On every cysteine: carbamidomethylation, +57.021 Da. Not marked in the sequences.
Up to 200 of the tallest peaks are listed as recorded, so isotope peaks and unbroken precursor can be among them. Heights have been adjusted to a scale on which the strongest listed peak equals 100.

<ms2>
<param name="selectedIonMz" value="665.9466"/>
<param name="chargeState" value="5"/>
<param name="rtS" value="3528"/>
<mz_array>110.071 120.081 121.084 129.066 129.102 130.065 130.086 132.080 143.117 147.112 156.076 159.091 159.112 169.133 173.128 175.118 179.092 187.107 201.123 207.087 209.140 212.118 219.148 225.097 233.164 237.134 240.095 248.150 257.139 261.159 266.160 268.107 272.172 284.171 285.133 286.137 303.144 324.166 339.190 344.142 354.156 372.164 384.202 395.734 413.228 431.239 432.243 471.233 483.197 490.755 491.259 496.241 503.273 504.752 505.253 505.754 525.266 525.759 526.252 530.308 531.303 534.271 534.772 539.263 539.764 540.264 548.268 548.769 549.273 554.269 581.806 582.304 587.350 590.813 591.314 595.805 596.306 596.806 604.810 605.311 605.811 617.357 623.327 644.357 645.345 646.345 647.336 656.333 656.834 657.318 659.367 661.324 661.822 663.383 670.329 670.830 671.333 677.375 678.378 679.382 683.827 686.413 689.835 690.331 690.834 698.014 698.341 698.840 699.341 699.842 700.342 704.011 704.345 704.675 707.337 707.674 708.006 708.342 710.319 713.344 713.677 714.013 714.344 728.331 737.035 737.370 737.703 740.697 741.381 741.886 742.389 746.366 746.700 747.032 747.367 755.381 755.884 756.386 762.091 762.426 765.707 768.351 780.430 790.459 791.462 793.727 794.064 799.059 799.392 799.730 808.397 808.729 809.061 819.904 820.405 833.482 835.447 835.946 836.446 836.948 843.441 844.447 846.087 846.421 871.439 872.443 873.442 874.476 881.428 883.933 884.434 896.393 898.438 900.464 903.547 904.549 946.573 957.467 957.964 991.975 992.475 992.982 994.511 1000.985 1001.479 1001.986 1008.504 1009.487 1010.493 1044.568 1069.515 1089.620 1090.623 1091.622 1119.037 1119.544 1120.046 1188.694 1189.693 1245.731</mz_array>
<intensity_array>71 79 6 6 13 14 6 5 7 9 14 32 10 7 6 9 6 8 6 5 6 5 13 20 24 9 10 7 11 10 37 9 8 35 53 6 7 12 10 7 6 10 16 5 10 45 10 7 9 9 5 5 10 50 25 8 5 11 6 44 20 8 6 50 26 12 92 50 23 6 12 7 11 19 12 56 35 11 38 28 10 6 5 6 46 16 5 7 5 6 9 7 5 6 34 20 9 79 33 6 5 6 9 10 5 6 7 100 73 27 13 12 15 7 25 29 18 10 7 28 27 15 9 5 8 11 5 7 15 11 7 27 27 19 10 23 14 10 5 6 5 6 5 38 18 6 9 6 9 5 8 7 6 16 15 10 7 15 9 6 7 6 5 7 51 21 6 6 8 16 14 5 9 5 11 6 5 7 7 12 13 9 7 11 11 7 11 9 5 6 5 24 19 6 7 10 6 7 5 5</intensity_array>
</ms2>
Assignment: RIFNNPEHSLMGLEQFSHVWILFVFHK (prob. 99%)
Monoisotopic mass: 3324.7019 Da | Error: -1.6 ppm | Matched intensity: 78% | Cleavages seen: 22 of 26 | Species: Homo sapiens | Neutral mass: 3324.697 Da | Stretches of unproven order: R1-N4, P6-E7
Annotation: [(147.112, "y1"), (284.171, "y2"), (431.239, "y3"), (530.308, "y4"), (677.375, "y5"), (339.190, "y5++"), (790.459, "y6"), (395.734, "y6++"), (903.547, "y7"), (1089.620, "y8"), (1188.694, "y9"), (663.383, "y10++"), (780.430, "y12++"), (531.303, "b4"), (645.345, "b5"), (871.439, "b7"), (1008.504, "b8"), (504.752, "b8++"), (548.268, "b9++"), (604.810, "b10++"), (670.329, "b11++"), (698.840, "b12++"), (755.381, "b13++"), (819.904, "b14++"), (883.933, "b15++"), (957.467, "b16++"), (1000.985, "b17++"), (1069.515, "b18++"), (713.344, "b18+++"), (1119.037, "b19++"), (746.366, "b19+++"), (808.397, "b20+++"), (846.087, "b21+++"), (129.102, "y1-H2O"), (130.086, "y1-NH3"), (266.160, "y2-H2O"), (413.228, "y3-H2O"), (835.447, "y13-H2O++"), (835.946, "y13-NH3++"), (900.464, "y14-NH3++"), (496.241, "b8-NH3++"), (539.263, "b9-H2O++"), (595.805, "b10-H2O++"), (661.324, "b11-H2O++"), (689.835, "b12-H2O++"), (690.331, "b12-NH3++"), (991.975, "b17-H2O++"), (843.441, "a7"), (173.128, "internal-SL-CO"), (201.123, "internal-SL"), (207.087, "internal-HS-H2O"), (209.140, "internal-HV-CO"), (225.097, "internal-HS"), (233.164, "internal-IF-CO"), (237.134, "internal-HV"), (257.139, "internal-FH-CO"), (261.159, "internal-IF"), (285.133, "internal-FH"), (324.166, "internal-SHV"), (354.156, "internal-FSH-H2O"), (372.164, "internal-FSH"), (384.202, "internal-VFH"), (471.233, "internal-FSHV"), (110.071, "immonium H"), (120.081, "immonium F"), (159.091, "immonium W"), (121.084, "immonium F M+1"), (286.137, "internal-FH M+1"), (432.243, "y3 M+1"), (505.253, "b8++ M+1"), (505.754, "b8++ M+2"), (539.764, "b9-H2O++ M+1"), (540.264, "b9-H2O++ M+2"), (548.769, "b9++ M+1"), (549.273, "b9++ M+2"), (596.306, "b10-H2O++ M+1"), (596.806, "b10-H2O++ M+2"), (605.311, "b10++ M+1"), (605.811, "b10++ M+2"), (646.345, "b5 M+1"), (661.822, "b11-H2O++ M+1"), (670.830, "b11++ M+1"), (671.333, "b11++ M+2"), (678.378, "y5 M+1"), (679.382, "y5 M+2"), (690.834, "b12-NH3++ M+1"), (699.341, "b12++ M+1"), (699.842, "b12++ M+2"), (700.342, "b12++ M+3"), (713.677, "b18+++ M+1"), (714.013, "b18+++ M+2"), (714.344, "b18+++ M+3"), (746.700, "b19+++ M+1"), (747.032, "b19+++ M+2"), (747.367, "b19+++ M+3"), (755.884, "b13++ M+1"), (756.386, "b13++ M+2"), (791.462, "y6 M+1"), (808.729, "b20+++ M+1"), (809.061, "b20+++ M+2"), (820.405, "b14++ M+1"), (836.446, "y13-NH3++ M+1"), (836.948, "y13-NH3++ M+2"), (844.447, "a7 M+1"), (846.421, "b21+++ M+1"), (872.443, "b7 M+1"), (873.442, "b7 M+2"), (884.434, "b15++ M+1"), (904.549, "y7 M+1"), (957.964, "b16++ M+1"), (992.475, "b17-H2O++ M+1"), (992.982, "b17-H2O++ M+2"), (1001.479, "b17++ M+1"), (1001.986, "b17++ M+2"), (1090.623, "y8 M+1"), (1091.622, "y8 M+2"), (1119.544, "b19++ M+1"), (1120.046, "b19++ M+2"), (1189.693, "y9 M+1")]

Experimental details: The sample is from Homo sapiens. Protease for the digest: trypsin. Peptides were fragmented with HCD.